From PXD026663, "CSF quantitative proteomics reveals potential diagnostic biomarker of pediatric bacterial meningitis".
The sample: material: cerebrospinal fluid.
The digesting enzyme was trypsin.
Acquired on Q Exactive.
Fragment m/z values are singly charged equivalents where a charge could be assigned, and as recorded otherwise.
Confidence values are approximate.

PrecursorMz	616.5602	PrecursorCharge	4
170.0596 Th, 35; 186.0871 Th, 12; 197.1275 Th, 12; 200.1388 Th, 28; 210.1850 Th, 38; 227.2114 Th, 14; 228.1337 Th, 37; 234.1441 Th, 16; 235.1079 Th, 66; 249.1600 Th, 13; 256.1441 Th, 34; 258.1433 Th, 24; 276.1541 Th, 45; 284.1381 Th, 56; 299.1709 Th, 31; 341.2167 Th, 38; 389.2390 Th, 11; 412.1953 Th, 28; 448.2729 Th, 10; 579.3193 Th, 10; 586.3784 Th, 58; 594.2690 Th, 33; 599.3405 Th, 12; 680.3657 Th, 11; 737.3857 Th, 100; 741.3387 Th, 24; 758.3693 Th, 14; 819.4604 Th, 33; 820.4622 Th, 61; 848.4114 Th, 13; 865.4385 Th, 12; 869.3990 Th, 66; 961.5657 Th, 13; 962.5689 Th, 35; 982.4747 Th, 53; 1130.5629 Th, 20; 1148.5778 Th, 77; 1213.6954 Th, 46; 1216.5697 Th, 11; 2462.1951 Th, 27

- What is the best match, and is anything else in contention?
  1. KAFC[Carbamidomethyl]SFQIYAVPWQGTMTLSK - 99%

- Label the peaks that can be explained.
    200.1388 b2
  234.1441 y2
  412.1953 int PWQ
  448.2729 y4
  579.3193 y5
  594.2690 b5
  680.3657 y6
  737.3857 y7
  741.3387 b6
  848.4114 y8-NH3
  865.4385 y8
  869.3990 b7
  982.4747 b8
  1130.5629 y10-H2O
  1148.5778 y10
  1216.5697 b10

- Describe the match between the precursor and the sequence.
  The calculated m/z is 616.5604, so the error is -0.4 ppm.

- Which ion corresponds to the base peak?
  The ion y7 gives the peak at m/z 737.3857; it corresponds to the last 7 residues (GTMTLSK), charge 1+.

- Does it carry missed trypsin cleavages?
  Cleavage did not occur after K1; the total is 1.

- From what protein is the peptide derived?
  Cystatin-C (CST3, P01034), residues 120 to 140.